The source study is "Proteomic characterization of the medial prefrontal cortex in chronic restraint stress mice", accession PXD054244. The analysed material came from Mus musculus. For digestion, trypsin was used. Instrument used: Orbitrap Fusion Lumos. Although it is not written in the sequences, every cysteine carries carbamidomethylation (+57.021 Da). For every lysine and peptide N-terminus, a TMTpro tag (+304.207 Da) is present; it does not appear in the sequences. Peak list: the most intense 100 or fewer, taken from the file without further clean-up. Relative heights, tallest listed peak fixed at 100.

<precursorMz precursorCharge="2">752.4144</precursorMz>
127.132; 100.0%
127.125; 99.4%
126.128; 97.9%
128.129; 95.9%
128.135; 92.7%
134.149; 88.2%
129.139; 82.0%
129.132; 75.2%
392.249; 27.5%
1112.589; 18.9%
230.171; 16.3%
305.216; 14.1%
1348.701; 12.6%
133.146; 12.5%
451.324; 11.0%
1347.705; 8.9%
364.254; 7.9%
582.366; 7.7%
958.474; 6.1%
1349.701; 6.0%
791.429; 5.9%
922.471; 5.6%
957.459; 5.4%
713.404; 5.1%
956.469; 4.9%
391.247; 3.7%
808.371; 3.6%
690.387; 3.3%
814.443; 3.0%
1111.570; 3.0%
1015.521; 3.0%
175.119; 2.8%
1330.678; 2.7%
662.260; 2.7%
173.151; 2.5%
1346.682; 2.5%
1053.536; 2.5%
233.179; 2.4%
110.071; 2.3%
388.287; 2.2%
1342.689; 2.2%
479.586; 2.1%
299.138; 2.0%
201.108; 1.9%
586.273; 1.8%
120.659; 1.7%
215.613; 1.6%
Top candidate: SPGGSTMMK
Estimated confidence: very high, 99%
Modifications: only the fixed ones; Monoisotopic mass: 1502.8082 Da; Backbone bonds with an ion: 6 of 8; Protein match: Paralemmin-1 (Palm, Q9Z0P4); Position in protein: 157-165; Protein's organism: Mus musculus; Measured neutral mass: 1502.814 Da
Explained peaks: y1 = 451.324, y2 = 582.366, y3 = 713.404, y4 = 814.443, y7 = 1015.521, y8 = 1112.589, b1 = 392.249, b5 = 690.387, b6 = 791.429, b7 = 922.471, a1 = 364.254, int(PGGS) = 299.138, intact tag = 305.216, reporter = 126.128, reporter = 127.125, reporter = 127.132, reporter = 128.129, reporter = 128.135, reporter = 129.132, reporter = 129.139, reporter = 133.146, reporter = 134.149